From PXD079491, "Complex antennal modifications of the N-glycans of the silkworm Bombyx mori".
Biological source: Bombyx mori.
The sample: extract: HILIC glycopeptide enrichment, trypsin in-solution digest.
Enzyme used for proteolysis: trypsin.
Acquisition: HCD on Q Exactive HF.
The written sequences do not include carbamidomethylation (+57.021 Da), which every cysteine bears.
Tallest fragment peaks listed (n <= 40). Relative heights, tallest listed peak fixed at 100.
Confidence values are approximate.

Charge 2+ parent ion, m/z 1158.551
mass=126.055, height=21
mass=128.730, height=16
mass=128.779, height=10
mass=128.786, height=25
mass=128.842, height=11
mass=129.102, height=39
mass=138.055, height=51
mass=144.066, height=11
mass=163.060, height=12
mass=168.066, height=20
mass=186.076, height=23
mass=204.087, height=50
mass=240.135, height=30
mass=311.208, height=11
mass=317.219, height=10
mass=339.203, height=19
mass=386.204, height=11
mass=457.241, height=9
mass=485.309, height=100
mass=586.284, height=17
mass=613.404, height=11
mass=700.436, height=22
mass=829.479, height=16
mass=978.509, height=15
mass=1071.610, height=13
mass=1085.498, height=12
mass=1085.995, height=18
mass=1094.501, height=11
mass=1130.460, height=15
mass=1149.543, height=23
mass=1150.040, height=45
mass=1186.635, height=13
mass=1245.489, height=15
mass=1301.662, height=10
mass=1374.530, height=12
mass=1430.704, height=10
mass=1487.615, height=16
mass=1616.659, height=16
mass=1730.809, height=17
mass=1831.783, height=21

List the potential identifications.
KQEAEGNEEDDEIESKPAAVK
Confidence in the match: 0.99

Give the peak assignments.
m/z 129.10: y1-H2O
m/z 240.14: b2-NH3
m/z 317.22: y3
m/z 339.20: internal-PAAV
m/z 386.20: b3
m/z 457.24: b4
m/z 485.31: y5
m/z 586.28: b5
m/z 613.40: y6
m/z 700.44: y7
m/z 829.48: y8
m/z 1071.61: y10
m/z 1085.50: b20^2
m/z 1086.00: y20-NH3^2
m/z 1094.50: y20^2
m/z 1130.46: b10
m/z 1149.54: precursor-H2O^2
m/z 1150.04: precursor-NH3^2
m/z 1186.64: y11
m/z 1245.49: b11
m/z 1301.66: y12
m/z 1374.53: b12
m/z 1430.70: y13
m/z 1487.62: b13
m/z 1616.66: b14
m/z 1730.81: y16
m/z 1831.78: b16

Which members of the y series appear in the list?
y3, y5, y6, y7, y8, y10, y11, y12, y13, y16 and y20.

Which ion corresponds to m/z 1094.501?
m/z 1094.501 is due to y20^2, that is, the last 20 residues (QEAEGNEEDDEIESKPAAVK), charge 2+.

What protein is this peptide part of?
WKF domain-containing protein (100216501, B7U2V8), residues 33 to 53.

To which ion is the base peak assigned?
m/z 485.309: y5, the last 5 residues (PAAVK), charge 1+.